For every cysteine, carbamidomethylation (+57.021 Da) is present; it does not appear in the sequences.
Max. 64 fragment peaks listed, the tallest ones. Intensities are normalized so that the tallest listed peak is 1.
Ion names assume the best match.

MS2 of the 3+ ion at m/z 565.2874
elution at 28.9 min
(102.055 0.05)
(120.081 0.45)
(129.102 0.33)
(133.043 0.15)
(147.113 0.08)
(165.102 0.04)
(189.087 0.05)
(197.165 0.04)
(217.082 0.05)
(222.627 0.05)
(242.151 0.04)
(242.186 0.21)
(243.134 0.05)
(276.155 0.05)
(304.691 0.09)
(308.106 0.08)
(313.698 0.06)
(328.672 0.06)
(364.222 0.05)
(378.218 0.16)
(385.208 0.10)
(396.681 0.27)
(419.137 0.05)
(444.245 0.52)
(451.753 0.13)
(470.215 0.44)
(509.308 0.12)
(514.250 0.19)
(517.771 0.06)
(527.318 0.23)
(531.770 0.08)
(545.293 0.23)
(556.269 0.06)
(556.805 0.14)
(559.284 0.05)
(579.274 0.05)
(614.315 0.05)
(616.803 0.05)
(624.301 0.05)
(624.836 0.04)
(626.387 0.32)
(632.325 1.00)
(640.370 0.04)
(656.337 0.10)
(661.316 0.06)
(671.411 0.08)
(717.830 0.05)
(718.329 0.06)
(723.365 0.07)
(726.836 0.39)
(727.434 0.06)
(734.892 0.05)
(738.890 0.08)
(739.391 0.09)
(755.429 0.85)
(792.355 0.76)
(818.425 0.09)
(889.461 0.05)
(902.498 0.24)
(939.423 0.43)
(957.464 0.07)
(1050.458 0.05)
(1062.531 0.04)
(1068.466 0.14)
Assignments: y1 (147.113); y2 (276.155); y4 (444.245); y4++ (222.627); y5 (545.293); y6 (632.325); y7 (792.355); y7++ (396.681); y8 (939.423); y8++ (470.215); y9 (1068.466); y13++ (726.836); b2 (242.186); b5 (527.318); b6 (626.387); b6++ (313.698); b7 (755.429); b7++ (378.218); b8 (902.498); b8++ (451.753); b9 (1062.531); b9++ (531.770); y1-H2O (129.102); y6-H2O (614.315); y9-H2O (1050.458); y13-H2O++ (717.830); y13-NH3++ (718.329); b5-H2O (509.308); b6-H2O++ (304.691); b11-H2O++ (616.803); a7 (727.434); prec-H2O+++ (559.284); int ST (189.087); int FC (308.106); int PSTV (385.208); int PSTVE (514.250); int PSTVEF (661.316); E immonium (102.055); F immonium (120.081); C(cam) immonium (133.043)
Putative IDs:
1) KIPSTVEFCSTPAEK, 99%
Theoretical neutral mass: 1692.8393 Da
Backbone bonds with an ion: 10 of 14
Stretches of unproven order: K1-I2, P3-T5, P12-A13

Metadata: These are HCD spectra. Sample: chemically synthesised peptides.